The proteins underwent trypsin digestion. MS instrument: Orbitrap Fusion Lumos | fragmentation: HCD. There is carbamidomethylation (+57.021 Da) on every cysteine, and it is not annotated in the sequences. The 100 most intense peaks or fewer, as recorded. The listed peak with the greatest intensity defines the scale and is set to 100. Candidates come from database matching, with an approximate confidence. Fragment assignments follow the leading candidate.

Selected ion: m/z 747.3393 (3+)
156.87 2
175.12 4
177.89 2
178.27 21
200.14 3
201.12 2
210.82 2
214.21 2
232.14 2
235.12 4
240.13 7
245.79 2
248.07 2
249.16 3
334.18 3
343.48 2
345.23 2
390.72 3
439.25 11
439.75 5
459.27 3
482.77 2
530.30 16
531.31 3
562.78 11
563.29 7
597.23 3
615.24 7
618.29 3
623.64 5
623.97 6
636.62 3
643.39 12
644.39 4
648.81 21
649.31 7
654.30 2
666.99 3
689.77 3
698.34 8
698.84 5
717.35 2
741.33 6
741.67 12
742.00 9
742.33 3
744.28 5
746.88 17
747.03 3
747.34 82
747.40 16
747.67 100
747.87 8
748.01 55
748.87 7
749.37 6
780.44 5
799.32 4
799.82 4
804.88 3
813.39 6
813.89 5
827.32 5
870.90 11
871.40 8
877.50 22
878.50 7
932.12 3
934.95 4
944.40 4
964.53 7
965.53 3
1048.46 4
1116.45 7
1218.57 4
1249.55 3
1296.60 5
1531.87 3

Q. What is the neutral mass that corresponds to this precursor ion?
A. 2238.996 Da, found by subtracting 1.00728 from the m/z and multiplying the difference by 3.

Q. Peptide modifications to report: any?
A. Yes - cyclisation to pyroglutamate on the N-terminus.

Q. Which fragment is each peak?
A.
175.12 y1 +R
232.14 y2 +G
345.23 y3 +I
459.27 y4 +N
530.30 y5 +A
643.39 y6 +I
780.44 y7 +H
390.72 y7²⁺
877.50 y8 +P
439.25 y8²⁺
964.53 y9 +S
482.77 y9²⁺
562.78 y10²⁺ +C
1296.60 y12 +GD
648.81 y12²⁺
698.34 y13²⁺ +V
813.39 y15²⁺ +ET
870.90 y16²⁺ +D
934.95 y17²⁺ +K
623.64 y17³⁺
615.24 b5
744.28 b6 +E
944.40 b8 +TV
1116.45 b10 +GD
799.32 b14²⁺
804.88 y15-NH3²⁺
597.23 b5-H2O
827.32 b7-H2O
741.33 parent-H2O³⁺
741.67 parent-NH3³⁺
747.34 parent³⁺
201.12 int. TV
235.12 int. PH
248.07 int. CS
439.75 y8²⁺ iso1
531.31 y5 iso1
563.29 y10²⁺ iso1
623.97 y17³⁺ iso1
644.39 y6 iso1
649.31 y12²⁺ iso1
698.84 y13²⁺ iso1
742.00 parent-NH3³⁺ iso1
742.33 parent-NH3³⁺ iso2
747.67 parent³⁺ iso1
748.01 parent³⁺ iso2
799.82 b14²⁺ iso1
813.89 y15²⁺ iso1
871.40 y16²⁺ iso1
878.50 y8 iso1
965.53 y9 iso1

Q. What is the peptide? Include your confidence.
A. [-17.0265]-QMEKDETVGDCSPHIANIGR
Reliability: 0.99